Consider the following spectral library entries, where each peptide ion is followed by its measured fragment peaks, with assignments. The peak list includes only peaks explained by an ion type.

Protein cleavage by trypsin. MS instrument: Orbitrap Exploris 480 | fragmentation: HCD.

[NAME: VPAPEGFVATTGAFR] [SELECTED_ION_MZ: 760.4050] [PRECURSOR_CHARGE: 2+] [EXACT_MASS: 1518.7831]
mass, relative abundance, ion
120.082, 7.7, imm F
141.104, 7.6, internal-PA-CO
169.098, 17.0, internal-PA
169.135, 19.3, a2
175.121, 8.1, y1
197.129, 32.8, b2
203.106, 4.1, internal-TT
227.103, 16.2, internal-PE
268.167, 15.7, b3
284.128, 7.9, internal-PEG
431.194, 8.4, internal-PEGF
450.252, 4.9, y4
530.263, 9.7, internal-PEGFV
551.291, 6.8, b6
601.303, 6.0, internal-PEGFVA
617.816, 7.2, y12-H2O++
626.823, 100.0, y12++
652.348, 12.7, y6
662.339, 20.5, y13++
710.871, 20.5, y14++
711.375, 20.6, y14++ isotope
723.383, 36.3, y7
822.457, 28.2, y8
969.525, 12.0, y9
1026.543, 37.9, y10
1155.595, 14.1, y11
1252.640, 66.6, y12
1323.672, 35.0, y13
//
Posterior probability: 0.99

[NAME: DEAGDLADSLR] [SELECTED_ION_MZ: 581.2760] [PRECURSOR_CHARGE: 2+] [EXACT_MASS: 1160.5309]
mass, relative abundance, ion
101.072, 4.4, internal-AG-CO
102.056, 5.6, imm E
129.067, 5.0, internal-AG
157.135, 2.6, internal-LA-CO
175.120, 12.5, y1
185.129, 3.0, internal-LA
201.125, 3.8, internal-SL
217.083, 82.8, a2
227.067, 3.8, b2-H2O
244.095, 19.1, internal-AGD
245.078, 92.4, b2
288.203, 2.9, y2
298.105, 3.2, b3-H2O
300.159, 2.9, internal-DLA
316.115, 12.6, b3
329.185, 3.9, y6-NH3++
355.127, 4.1, b4-H2O
373.138, 4.0, b4
375.236, 24.2, y3
470.154, 5.1, b5-H2O
488.165, 6.3, b5
490.263, 24.3, y4
561.302, 62.4, y5
674.387, 49.6, y6
789.417, 23.3, y7
828.430, 3.8, y8-H2O
846.437, 91.4, y8
899.463, 3.6, y9-H2O
917.475, 100.0, y9
//
Posterior probability: 0.99

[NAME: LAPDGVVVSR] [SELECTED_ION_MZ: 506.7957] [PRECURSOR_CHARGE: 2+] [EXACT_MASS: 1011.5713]
mass, relative abundance, ion
141.103, 2.0, internal-AP-CO
157.134, 19.3, a2
169.098, 1.1, internal-AP
175.120, 6.8, y1
185.094, 9.9, internal-PD-CO
185.129, 10.1, b2
213.088, 17.8, internal-PD
245.127, 1.8, y2-NH3
262.152, 4.2, y2
270.111, 7.9, internal-PDG
361.221, 10.6, y3
369.178, 10.6, internal-PDGV
405.728, 8.0, y8-H2O++
414.734, 100.0, y8++
450.252, 5.1, y9++
460.290, 35.2, y4
468.248, 3.2, internal-PDGVV
559.362, 4.4, y5
567.314, 1.5, internal-PDGVVV
616.381, 49.5, y6
713.394, 1.7, y7-H2O
731.408, 53.4, y7
810.443, 1.1, y8-H2O
828.462, 44.7, y8
899.500, 2.4, y9
//
Posterior probability: 0.99